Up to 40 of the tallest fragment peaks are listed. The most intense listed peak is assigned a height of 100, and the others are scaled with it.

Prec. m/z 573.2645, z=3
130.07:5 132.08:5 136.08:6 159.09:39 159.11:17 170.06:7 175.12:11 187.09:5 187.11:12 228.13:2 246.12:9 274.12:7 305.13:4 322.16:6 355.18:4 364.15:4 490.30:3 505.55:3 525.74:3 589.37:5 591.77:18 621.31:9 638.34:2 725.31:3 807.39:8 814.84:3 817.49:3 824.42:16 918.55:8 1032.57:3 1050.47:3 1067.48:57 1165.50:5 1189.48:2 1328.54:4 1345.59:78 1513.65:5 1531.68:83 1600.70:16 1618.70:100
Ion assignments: 175.12 y1; 638.34 y5; 824.42 y6; 591.77 y9 2+; 1345.59 y10; 1531.68 y11; 1618.70 y12; 187.11 b2; 621.31 y5-NH3; 807.39 y6-NH3; 1050.47 y8-NH3; 525.74 y8-NH3 2+; 1165.50 y9-NH3; 1600.70 y12-H2O; 355.18 b3-H2O; 159.11 a2; 246.12 internal SW-CO; 274.12 internal SW; 136.08 imm Y; 159.09 imm W
Putative peptide: VSWYDNEWGYSRR, 99%
Monoisotopic mass: 1716.7645 Da
Precursor error: +4.2 ppm
Share of listed intensity explained: 77%
Backbone bonds with an ion: 7 of 12
Observed mass: 1716.772 Da
Specificity: one end was not made by the enzyme

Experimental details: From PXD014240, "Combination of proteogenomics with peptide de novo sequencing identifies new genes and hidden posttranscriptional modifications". The sample was prepared from Sordaria macrospora. Proteolysis was carried out with trypsin.